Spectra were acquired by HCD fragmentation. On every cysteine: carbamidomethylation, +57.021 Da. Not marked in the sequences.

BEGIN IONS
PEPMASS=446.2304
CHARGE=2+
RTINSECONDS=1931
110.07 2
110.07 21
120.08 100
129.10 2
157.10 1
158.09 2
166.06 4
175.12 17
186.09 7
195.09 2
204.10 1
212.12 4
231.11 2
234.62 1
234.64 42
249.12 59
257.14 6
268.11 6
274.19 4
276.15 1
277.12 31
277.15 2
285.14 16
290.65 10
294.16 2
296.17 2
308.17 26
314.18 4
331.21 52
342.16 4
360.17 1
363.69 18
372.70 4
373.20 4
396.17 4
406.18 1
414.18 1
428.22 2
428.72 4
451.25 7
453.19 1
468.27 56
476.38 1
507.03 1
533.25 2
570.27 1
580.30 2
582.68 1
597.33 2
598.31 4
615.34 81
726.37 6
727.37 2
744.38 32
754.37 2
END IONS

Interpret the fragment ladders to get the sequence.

The precursor has m/z 446.2304 and charge 2+, which gives a neutral mass of 890.446 Da.

y series (read from the C-terminus; start 19.018, water plus a proton):
y1 175.12: +156.10 = R
y2 274.19: +99.07 = V
y3 331.21: +57.02 = G
y4 468.27: +137.06 = H
y5 615.34: +147.07 = F
y6 744.38: +129.04 = E
Interval from the last y ion to the full peptide (MH+): 147.07 = F

The spectrum matches FEFHGVR, whose calculated mass is 890.440 Da.

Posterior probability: 0.99
What each peak is:
120.08	imm(F)
615.34	y5
249.12	a2
468.27	y4
331.21	y3
234.64	y4^2
744.38	y6
277.12	b2
308.17	y5^2
110.07	imm(H)
363.69	y6-18^2
175.12	y1
285.14	int FH
451.25	y4-17
257.14	int FH-28
726.37	y6-18
274.19	y2
342.16	int FHG
372.70	y6^2
314.18	y3-17
598.31	y5-17
396.17	int EFH-18
158.09	y1-17
294.16	int HGV
129.10	int GV-28
195.09	int HG
414.18	int EFH
157.10	int GV